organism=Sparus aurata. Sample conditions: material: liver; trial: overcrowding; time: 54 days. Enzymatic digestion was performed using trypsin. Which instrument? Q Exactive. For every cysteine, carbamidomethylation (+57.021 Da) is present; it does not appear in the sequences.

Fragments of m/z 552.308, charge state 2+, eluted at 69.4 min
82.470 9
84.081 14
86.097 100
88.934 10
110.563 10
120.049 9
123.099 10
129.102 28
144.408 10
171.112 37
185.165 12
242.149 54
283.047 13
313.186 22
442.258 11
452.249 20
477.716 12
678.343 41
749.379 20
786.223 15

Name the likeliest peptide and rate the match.
LGALAPEFTGK [firm]

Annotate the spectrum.
84.081 -> immonium K-NH3, 86.097 -> immonium L/I, 129.102 -> y1-H2O, 171.112 -> b2, 242.149 -> b3, 313.186 -> GALA internal, 452.249 -> y4, 678.343 -> y6, 749.379 -> y7

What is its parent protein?
Endoplasmic reticulum resident protein 27 (erp27, A0A671YHN1), residues 165 to 175.

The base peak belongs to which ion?
Ion: immonium L/I. m/z: 86.097. Corresponds to the immonium ion of leucine or isoleucine.

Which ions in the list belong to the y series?
y4, y6 and y7.

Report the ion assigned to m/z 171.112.
You are looking at b2 at m/z 171.112, which corresponds to the first 2 residues (LG), charge 1+.